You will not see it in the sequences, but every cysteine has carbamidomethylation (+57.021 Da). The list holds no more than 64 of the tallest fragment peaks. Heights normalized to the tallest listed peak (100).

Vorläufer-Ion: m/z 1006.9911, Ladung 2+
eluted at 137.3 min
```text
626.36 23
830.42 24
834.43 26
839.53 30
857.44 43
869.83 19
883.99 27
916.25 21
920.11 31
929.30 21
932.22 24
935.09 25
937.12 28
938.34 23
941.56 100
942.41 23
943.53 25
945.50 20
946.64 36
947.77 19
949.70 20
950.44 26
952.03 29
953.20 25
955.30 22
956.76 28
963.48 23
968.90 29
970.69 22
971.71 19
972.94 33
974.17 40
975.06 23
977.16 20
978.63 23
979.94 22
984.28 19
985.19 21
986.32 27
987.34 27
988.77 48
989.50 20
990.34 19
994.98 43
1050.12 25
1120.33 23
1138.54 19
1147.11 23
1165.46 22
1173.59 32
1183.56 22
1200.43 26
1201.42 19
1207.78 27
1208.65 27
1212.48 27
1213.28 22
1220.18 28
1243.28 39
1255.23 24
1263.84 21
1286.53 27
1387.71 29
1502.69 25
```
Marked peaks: {"830.42": "y7", "943.53": "y8 +L", "1173.59": "y10 +DD", "1286.53": "y11 +I", "1387.71": "y12 +T", "1502.69": "y13 +N[Deamidated]", "963.48": "y16++ +PYY", "626.36": "b5", "955.30": "b8 +TID", "1183.56": "b10 +DL", "941.56": "b16++", "1165.46": "b10-H2O"}
Assignment: SPYYN[Deamidated]TIDDLKDQIVDL
Estimated confidence: near certain
Also possible: nothing close
Formula: C90H137N19O33
Calculated mass: 2011.9626 Da
Backbone bonds with an ion: 9 of 16
Protein match: Keratin, type I cytoskeletal 9 (KRT9, P35527)
Precursor neutral mass: 2011.968 Da
Order not fixed by the main ion series: P2-Y4, K11-D16

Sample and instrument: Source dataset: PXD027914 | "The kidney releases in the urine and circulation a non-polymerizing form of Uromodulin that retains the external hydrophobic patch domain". The sample was prepared from Homo sapiens. The sample: method: Orbitrap Fusion Lumos, chymotrypsin digest, CID. Proteolysis: chymotrypsin. Fragmented by CID. Fragment tolerance: 0.5 m/z.